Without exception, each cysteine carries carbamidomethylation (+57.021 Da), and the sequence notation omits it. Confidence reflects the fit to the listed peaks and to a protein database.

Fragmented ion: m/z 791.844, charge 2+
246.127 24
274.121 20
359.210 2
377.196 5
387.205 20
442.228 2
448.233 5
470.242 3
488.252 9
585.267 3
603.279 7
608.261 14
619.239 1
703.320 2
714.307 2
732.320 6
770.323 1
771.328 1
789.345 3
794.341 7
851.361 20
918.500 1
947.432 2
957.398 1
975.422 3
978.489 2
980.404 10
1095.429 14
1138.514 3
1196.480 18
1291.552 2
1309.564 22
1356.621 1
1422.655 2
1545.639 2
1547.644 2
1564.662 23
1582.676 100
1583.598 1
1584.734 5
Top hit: CILTDEGWCAMAR
Confidence: 0.99
Calculated mass: 1581.6738 Da
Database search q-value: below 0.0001
Protein: DOMON-like domain-containing protein (Amuc_1467, B2UL16)
Location: 128-140
Organism: Akkermansia muciniphila
Observed mass: 1581.673 Da
Stretches of unproven order: M11-R13
Assigned peaks:
1582.676,precursor
246.127,a2
1309.564,y11
851.361,y7
387.205,b3
274.121,b2
1196.480,y10
608.261,y5
1095.429,y9
980.404,y8
488.252,b4
603.279,b5
794.341,y6
732.320,b6
448.233,y4
377.196,y3
789.345,b7
975.422,b8
585.267,b5-H2O
470.242,b4-H2O
1291.552,y11-H2O
714.307,b6-H2O
703.320,y12-NH3^2
359.210,a3
1422.655,y12
947.432,a8
771.328,b7-H2O

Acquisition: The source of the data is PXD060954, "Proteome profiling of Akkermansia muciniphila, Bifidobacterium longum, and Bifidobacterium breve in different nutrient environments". The material is from Akkermansia muciniphila ATCC BAA-835. Sample details: strain: ATCC BAA-835; treatment: monoculture; medium: BHI base medium; material: cell pellet; time: 24 h. Digestion was done with trypsin. Recorded on timsTOF Pro.